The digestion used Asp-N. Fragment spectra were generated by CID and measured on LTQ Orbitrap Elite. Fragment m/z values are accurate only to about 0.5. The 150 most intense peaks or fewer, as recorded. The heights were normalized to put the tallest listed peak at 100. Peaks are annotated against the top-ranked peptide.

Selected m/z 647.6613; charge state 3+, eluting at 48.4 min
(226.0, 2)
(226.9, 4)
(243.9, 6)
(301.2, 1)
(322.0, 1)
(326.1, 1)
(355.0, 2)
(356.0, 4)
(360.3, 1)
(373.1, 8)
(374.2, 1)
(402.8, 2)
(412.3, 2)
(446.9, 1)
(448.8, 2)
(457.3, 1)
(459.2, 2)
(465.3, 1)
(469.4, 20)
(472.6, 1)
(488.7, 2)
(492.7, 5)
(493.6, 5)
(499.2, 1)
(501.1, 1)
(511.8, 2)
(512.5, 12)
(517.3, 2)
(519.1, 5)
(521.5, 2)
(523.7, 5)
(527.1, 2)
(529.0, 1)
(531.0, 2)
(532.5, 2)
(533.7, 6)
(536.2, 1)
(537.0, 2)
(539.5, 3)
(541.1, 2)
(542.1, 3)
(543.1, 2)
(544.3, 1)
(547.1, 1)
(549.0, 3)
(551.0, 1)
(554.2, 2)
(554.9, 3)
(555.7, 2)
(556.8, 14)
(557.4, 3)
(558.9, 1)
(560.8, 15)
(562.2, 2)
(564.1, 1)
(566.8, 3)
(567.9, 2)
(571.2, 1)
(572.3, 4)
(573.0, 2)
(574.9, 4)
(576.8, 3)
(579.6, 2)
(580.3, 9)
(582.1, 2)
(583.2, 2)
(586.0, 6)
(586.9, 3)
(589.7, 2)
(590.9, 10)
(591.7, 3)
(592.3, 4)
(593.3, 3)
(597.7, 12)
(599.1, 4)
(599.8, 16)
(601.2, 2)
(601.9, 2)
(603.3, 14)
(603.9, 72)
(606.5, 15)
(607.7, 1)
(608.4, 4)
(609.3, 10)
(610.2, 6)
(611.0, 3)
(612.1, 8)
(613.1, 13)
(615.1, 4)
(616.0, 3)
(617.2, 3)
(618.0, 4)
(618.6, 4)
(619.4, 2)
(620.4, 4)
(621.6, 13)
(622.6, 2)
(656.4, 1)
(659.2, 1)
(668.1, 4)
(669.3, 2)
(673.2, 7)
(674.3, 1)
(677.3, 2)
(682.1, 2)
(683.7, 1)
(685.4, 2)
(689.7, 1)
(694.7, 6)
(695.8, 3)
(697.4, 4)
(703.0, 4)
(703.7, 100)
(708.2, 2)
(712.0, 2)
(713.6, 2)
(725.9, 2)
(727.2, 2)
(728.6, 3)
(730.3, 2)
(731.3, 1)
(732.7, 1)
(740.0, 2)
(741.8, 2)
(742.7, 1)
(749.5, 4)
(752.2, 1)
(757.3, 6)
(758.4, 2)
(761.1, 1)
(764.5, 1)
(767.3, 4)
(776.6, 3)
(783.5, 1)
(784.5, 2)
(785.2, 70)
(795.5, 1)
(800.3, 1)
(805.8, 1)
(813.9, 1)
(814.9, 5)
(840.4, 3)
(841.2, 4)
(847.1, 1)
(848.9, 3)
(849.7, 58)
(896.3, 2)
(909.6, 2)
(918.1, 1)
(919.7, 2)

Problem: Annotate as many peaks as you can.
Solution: y5 at 572.3 | y7 at 757.3 | y10 2+ at 556.8 | y11 2+ at 606.5 | y13 2+ at 703.7 | y13 3+ at 469.4 | y14 2+ at 785.2 | y15 2+ at 849.7 | y16 3+ at 609.3 | b2 at 243.9 | b3 at 373.1 | b5 at 673.2 | b6 at 730.3 | b11 2+ at 621.6 | b15 3+ at 580.3 | b3 iso1 at 374.2 | b5 iso1 at 674.3 | b6 iso1 at 731.3 | y7 iso1 at 758.4

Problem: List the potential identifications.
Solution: DQEYHGVQARGQLVRNA
Reliability: 0.99

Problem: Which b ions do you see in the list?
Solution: b2, b3, b5, b6, b11 and b15.

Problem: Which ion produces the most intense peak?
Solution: m/z 703.7 corresponds to y13 2+, i.e. the last 13 residues (HGVQARGQLVRNA), charge 2+.